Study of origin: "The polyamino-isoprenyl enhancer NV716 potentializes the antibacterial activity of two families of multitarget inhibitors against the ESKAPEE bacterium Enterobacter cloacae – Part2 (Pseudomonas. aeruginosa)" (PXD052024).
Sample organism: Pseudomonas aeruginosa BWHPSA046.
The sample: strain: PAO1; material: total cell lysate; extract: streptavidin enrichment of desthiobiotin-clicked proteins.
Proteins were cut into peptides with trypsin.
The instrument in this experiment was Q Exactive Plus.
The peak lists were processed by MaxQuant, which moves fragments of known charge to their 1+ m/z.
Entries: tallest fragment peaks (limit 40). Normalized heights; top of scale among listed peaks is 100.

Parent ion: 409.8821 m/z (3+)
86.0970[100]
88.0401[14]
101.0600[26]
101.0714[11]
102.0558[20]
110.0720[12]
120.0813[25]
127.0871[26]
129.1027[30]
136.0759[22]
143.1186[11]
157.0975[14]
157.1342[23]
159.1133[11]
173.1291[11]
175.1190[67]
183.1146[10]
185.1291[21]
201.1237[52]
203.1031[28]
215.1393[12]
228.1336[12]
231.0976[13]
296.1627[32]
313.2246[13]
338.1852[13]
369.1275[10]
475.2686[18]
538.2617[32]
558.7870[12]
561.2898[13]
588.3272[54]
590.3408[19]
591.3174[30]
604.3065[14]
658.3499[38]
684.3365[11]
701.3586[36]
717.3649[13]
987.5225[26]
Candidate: LAGVADPEEK[Carbamyl]R (fairly high)
Modified residues: carbamylation on K10
Formula: C51H86N16O19
Calculated mass: 1226.6255 Da
Share of listed intensity explained: 35%
Fragment assignments:
imm L/I	86.10
imm D	88.04
imm E	102.06
a2	157.13
y1	175.12
b2	185.13
int AGV	228.13
y3	475.27
y4	604.31
y5-NH3	684.34
y5	701.36